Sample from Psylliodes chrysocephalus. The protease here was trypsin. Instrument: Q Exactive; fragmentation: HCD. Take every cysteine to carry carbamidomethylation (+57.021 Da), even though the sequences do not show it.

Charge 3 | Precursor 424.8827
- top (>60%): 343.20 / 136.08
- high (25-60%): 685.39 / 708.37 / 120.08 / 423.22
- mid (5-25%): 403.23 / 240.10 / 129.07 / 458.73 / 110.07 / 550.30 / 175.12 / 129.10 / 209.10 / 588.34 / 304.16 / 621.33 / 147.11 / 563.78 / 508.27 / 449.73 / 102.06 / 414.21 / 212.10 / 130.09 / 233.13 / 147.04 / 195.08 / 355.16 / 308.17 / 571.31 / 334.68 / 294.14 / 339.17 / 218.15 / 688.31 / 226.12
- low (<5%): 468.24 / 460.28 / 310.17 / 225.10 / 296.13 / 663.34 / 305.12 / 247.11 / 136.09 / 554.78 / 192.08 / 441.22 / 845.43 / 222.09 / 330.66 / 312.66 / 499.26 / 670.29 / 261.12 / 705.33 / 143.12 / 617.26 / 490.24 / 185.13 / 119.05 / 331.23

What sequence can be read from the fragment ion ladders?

From precursor m/z 424.8827 and charge 3+, the neutral mass comes to 1271.626 Da.

y ladder as read from the C-terminus, with water plus a proton (19.018) as the base:
y1 175.12: +156.10 = R
y2 304.16: +129.04 = E
y3 403.23: +99.07 = V
y4 550.30: +147.07 = F
y5 621.33: +71.03 = A
y6 708.37: +87.04 = S
y7 845.43: +137.06 = H
Going from the last y ion to the whole peptide (MH+): 427.20 = a gap (residues unknown)

The steps fix <gap 427.20>HSAFVER, where a mass stands for residues that they leave open.

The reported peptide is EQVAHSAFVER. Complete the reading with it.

Gap 427.20 -> EQVA (427.207)
The whole peptide comes to 1271.626 Da, against 1271.626 measured.

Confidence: 99%
Annotation: 175.12 y1 +R, 304.16 y2 +E, 403.23 y3 +V, 550.30 y4 +F, 621.33 y5 +A, 708.37 y6 +S, 845.43 y7 +H, 423.22 y7++, 458.73 y8++ +A, 508.27 y9++ +V, 414.21 y7-H2O++, 449.73 y8-H2O++, 499.26 y9-H2O++, 563.78 y10-NH3++, 240.10 b2-H2O, 339.17 b3-H2O, 705.33 b7-H2O, 102.06 a1, 296.13 internal-AHS, 308.17 internal-VAH, 110.07 immonium H, 120.08 immonium F